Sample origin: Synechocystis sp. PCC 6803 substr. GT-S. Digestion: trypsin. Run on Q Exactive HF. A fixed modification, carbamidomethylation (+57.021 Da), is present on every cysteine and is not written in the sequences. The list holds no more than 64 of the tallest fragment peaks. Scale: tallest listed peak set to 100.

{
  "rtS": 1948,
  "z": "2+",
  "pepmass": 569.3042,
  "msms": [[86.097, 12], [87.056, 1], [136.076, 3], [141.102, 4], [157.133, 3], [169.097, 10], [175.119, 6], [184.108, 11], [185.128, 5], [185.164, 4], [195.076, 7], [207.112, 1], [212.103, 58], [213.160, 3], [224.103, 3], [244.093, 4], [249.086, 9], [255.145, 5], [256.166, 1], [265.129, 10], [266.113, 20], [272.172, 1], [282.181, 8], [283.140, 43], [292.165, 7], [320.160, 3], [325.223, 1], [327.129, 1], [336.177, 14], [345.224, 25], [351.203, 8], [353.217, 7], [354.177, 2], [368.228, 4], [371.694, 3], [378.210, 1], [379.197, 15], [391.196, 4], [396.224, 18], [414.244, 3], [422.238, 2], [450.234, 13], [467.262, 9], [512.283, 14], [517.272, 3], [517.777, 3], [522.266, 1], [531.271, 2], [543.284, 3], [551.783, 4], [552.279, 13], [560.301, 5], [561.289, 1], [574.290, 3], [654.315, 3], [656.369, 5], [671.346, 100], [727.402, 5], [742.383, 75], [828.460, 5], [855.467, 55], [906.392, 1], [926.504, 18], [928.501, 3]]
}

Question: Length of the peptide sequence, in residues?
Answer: 11 residues.

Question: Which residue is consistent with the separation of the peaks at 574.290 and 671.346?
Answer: Gap: 97.056 | Match: proline (P) | Residue mass: 97.053

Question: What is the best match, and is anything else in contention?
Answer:
#1 NPALAPNDGIR (confidence 99%)

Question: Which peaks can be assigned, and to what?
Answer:
86.097  Imm-L/I
87.056  a1
141.102  int. PA-CO
157.133  int. AL-CO
169.097  int. PA
175.119  y1
184.108  a2
185.128  int. AL
195.076  b2-NH3
212.103  b2
255.145  a3
256.166  int. ALA
265.129  b3-H2O
266.113  b3-NH3
282.181  int. PAL
283.140  b3
327.129  int. PND
336.177  y6 2+
345.224  y3
353.217  int. PALA
368.228  a4
371.694  y7 2+
378.210  b4-H2O
379.197  b4-NH3
396.224  b4
450.234  b5-NH3
467.262  b5
512.283  y10 2+
560.301  p-H2O 2+
574.290  y5
654.315  y6-NH3
671.346  y6
742.383  y7
855.467  y8
926.504  y9

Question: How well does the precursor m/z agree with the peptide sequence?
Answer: Computed m/z 569.3042, giving 0.0 ppm error.